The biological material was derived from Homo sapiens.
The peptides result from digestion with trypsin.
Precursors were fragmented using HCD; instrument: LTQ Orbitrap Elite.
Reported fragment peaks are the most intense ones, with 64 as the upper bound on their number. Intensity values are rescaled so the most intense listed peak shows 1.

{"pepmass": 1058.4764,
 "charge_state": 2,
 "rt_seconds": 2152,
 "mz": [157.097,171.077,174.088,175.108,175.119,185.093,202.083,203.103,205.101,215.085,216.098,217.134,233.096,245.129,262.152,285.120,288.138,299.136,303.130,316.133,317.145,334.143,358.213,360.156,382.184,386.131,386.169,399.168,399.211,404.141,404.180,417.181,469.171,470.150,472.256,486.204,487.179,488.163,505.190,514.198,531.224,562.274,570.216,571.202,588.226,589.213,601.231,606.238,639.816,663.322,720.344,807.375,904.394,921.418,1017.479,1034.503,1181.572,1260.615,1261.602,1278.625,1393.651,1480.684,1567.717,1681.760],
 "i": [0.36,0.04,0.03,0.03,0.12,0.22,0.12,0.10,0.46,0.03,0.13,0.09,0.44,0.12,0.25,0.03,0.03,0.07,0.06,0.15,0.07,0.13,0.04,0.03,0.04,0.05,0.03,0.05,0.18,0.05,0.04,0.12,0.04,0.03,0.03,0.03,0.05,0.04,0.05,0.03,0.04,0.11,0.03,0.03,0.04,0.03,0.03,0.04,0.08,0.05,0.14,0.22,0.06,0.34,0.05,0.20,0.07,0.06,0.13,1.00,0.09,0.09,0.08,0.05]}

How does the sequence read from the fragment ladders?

The precursor at m/z 1058.4764, charge 2+, has a neutral mass of 2114.938 Da.

Beginning at water plus a proton (19.018), read the y ions from the C-terminus:
y1 175.119: +156.101 = R
y2 262.152: +87.033 = S
y3 399.211: +137.059 = H
y4 562.274: +163.063 = Y
y5 663.322: +101.048 = T
y6 720.344: +57.022 = G
y7 807.375: +87.031 = S
y8 921.418: +114.043 = N
y9 1034.503: +113.085 = L/I
y10 1181.572: +147.069 = F
y11 1278.625: +97.053 = P
y12 1393.651: +115.026 = D
y13 1480.684: +87.033 = S
y14 1567.717: +87.033 = S
y15 1681.760: +114.043 = N
Whole peptide (MH+) minus the last y ion: 434.19 = residues not identified by this step

Here is the b series, read from the N-terminus and starting from a proton (1.007):
b2 233.096: +232.089 = a gap that could be M + T
b3 334.143: +101.047 = T

Joining the ladders at b 334.143 and y 1681.760: 101.05 = T

So far the sequence reads [232.089 Da]TTNSSDPFLNSGTYHSR, with masses in place of the unread parts. Read L as L or I.

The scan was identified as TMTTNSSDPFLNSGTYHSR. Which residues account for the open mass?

TM weighs 232.088, for the gap of 232.089.
The whole peptide comes to 2114.933 Da, against 2114.938 measured.

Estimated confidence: 99%
Marked peaks: 175.119 -> y1 | 262.152 -> y2 | 399.211 -> y3 | 562.274 -> y4 | 663.322 -> y5 | 720.344 -> y6 | 807.375 -> y7 | 921.418 -> y8 | 1034.503 -> y9 | 1181.572 -> y10 | 1278.625 -> y11 | 639.816 -> y11^2 | 1393.651 -> y12 | 1480.684 -> y13 | 1567.717 -> y14 | 1681.760 -> y15 | 233.096 -> b2 | 334.143 -> b3 | 382.184 -> y3-NH3 | 904.394 -> y8-NH3 | 1017.479 -> y9-NH3 | 1260.615 -> y11-H2O | 1261.602 -> y11-NH3 | 215.085 -> b2-H2O | 316.133 -> b3-H2O | 417.181 -> b4-H2O | 531.224 -> b5-H2O | 205.101 -> a2 | 174.088 -> internal NS-CO | 175.108 -> internal TT-CO | 185.093 -> internal TT-H2O | 202.083 -> internal NS | 203.103 -> internal TT | 216.098 -> internal TN | 217.134 -> internal PF-CO | 245.129 -> internal PF | 285.120 -> internal TNS-H2O | 299.136 -> internal TTN-H2O | 303.130 -> internal TNS | 317.145 -> internal TTN | 358.213 -> internal PFL | 360.156 -> internal DPF | 404.141 -> internal NSSD | 404.180 -> internal TTNS | 472.256 -> internal PFLN